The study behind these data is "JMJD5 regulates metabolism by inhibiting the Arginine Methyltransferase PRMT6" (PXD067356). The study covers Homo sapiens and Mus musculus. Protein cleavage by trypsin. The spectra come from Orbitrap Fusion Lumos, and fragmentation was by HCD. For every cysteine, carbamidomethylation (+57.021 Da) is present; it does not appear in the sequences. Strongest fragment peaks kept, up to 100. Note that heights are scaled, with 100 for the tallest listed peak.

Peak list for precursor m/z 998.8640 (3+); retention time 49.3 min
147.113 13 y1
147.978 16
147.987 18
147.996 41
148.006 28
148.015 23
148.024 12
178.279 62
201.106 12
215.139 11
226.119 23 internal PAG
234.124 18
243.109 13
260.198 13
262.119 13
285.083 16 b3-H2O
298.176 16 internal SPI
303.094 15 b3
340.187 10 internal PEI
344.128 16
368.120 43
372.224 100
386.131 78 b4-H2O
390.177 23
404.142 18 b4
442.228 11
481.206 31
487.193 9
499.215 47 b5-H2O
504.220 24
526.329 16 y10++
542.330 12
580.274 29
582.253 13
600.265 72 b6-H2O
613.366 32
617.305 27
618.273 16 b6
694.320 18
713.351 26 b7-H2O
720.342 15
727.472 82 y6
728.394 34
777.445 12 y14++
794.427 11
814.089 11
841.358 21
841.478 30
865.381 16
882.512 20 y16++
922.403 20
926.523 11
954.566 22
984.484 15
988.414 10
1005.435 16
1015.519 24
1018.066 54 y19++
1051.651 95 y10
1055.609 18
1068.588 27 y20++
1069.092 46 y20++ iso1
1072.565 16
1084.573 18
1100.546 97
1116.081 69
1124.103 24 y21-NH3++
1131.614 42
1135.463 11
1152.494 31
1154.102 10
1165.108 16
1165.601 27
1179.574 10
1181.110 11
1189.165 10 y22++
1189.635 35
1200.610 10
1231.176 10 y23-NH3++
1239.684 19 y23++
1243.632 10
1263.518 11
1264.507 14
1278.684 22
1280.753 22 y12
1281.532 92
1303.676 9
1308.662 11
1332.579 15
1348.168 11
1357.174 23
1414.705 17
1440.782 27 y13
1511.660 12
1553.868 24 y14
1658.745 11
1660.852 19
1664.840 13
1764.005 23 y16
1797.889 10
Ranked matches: {"(carb)-DGSTLTLQTPSSPILCTQPAGVPEILKK": "outside chance"}
Precursor neutral mass: 2993.570 Da